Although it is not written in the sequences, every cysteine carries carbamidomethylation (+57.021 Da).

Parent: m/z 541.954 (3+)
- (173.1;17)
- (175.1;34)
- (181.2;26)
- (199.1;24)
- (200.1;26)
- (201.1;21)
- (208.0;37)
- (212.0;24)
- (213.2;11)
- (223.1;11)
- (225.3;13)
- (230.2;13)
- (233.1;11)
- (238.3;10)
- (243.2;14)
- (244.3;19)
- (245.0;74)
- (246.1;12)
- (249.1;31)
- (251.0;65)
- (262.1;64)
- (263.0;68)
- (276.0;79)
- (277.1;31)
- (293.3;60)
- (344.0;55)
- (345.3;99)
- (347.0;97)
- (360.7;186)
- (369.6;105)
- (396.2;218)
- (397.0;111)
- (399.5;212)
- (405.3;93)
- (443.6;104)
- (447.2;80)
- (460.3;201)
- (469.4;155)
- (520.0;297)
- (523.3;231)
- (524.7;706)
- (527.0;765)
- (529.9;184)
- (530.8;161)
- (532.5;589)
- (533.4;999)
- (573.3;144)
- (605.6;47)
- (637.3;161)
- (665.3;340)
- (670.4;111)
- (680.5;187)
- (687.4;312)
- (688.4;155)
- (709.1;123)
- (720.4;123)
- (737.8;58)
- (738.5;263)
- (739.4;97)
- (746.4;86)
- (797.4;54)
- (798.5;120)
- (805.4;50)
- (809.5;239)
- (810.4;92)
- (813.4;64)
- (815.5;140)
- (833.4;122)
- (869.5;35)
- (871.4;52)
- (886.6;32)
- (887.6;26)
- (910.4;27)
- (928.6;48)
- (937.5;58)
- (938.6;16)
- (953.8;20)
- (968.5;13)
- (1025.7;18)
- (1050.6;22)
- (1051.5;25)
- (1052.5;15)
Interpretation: VR[Label:13C(6)]PDYTAQNLDHGK[Label:2H(4)] - almost certain
Modifications: a heavy SILAC label on R2 and a SILAC label on K14
Elemental formula: C63[13C]6H104[2H]4N22O23
Cleavages seen: 9 of 13
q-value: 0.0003
From protein: Small ribosomal subunit protein mS34 (MRPS34, P82930)
Measured neutral mass: 1622.840 Da
Order taken from the database: V1-R2, P3-Y5, G13-K14
Peak annotations: 687.4 = y6, 738.5 = b6, 809.5 = b7, 396.2 = b7-H2O²⁺, 460.3 = y4, 637.3 = b5, 688.4 = y6 M+1, 469.4 = b8²⁺, 573.3 = y5, 815.5 = y7, 720.4 = b6-H2O, 709.1 = b12²⁺, 798.5 = y7-NH3, 670.4 = y6-NH3, 369.6 = b6²⁺, 443.6 = y8²⁺, 345.3 = y3, 739.4 = b6 M+1, 405.3 = b7²⁺, 810.4 = b7 M+1, 262.1 = b2, 937.5 = b8, 208.0 = y2, 886.6 = y8, 1051.5 = b9, 938.6 = b8 M+1, 1052.5 = b9 M+1

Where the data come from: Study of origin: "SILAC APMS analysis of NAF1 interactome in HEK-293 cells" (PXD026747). Derived from Homo sapiens. Recorded for this sample: strain: Flp-In T-REx 293; material: cells; time: 3 h induction. The digest was prepared with trypsin. Spectrometer: LTQ Orbitrap Elite. Fragments were measured at unit resolution, so match them within 0.5 m/z.